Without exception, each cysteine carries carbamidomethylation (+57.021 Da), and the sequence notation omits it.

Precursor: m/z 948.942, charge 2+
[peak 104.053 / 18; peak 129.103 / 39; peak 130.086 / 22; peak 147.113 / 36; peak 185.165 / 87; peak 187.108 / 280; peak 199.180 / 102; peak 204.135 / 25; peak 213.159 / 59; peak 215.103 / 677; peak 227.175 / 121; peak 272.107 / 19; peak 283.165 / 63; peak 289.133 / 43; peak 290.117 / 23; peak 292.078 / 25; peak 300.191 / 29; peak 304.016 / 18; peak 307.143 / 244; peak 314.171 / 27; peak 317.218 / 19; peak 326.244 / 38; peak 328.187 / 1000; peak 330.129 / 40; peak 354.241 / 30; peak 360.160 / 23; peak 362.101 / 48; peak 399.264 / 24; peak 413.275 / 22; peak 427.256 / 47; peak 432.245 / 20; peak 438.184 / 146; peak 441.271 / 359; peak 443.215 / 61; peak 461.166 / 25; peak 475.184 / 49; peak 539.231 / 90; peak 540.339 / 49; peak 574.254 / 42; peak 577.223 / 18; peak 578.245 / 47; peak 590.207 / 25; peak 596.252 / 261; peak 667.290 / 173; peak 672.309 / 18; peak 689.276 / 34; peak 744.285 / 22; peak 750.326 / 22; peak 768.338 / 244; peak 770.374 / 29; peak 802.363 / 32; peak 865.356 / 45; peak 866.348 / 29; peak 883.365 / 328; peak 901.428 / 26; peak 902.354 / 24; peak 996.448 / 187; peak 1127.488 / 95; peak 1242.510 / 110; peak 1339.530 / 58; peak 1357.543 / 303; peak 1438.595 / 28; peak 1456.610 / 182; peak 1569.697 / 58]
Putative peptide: DVILVDDMIDTAGTMCK, 99%
Elemental formula: C78H133N19O29S3; Bond coverage: 15 of 16; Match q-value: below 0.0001; Protein's organism: Helicobacter cinaedi
Peaks accounted for: [(104.053, "imm M"), (129.103, "y1-H2O"), (130.086, "y1-NH3"), (147.113, "y1"), (185.165, "VI-CO internal"), (187.108, "a2"), (199.180, "IL-CO internal"), (213.159, "VI internal"), (215.103, "b2"), (227.175, "IL internal"), (289.133, "y2-H2O"), (290.117, "y2-NH3"), (292.078, "MC internal"), (300.191, "a3"), (307.143, "y2"), (326.244, "VIL internal"), (328.187, "b3"), (330.129, "VDD internal"), (360.160, "DMI internal"), (362.101, "DDM internal"), (413.275, "a4"), (438.184, "y3"), (441.271, "b4"), (443.215, "LVDD internal"), (475.184, "DDMI internal"), (539.231, "y4"), (540.339, "b5"), (578.245, "y5-H2O"), (596.252, "y5"), (667.290, "y6"), (750.326, "y7-H2O"), (768.338, "y7"), (865.356, "y8-H2O"), (883.365, "y8"), (901.428, "b8"), (996.448, "y9"), (1127.488, "y10"), (1242.510, "y11"), (1339.530, "y12-H2O"), (1357.543, "y12"), (1438.595, "y13-H2O"), (1456.610, "y13"), (1569.697, "y14")]

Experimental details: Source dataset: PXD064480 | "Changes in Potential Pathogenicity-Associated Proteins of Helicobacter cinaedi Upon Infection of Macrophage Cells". Taxon: Helicobacter cinaedi CCUG 18818 = ATCC BAA-847. enzyme=trypsin. The mass spectrometer used for acquisition was Q Exactive HF.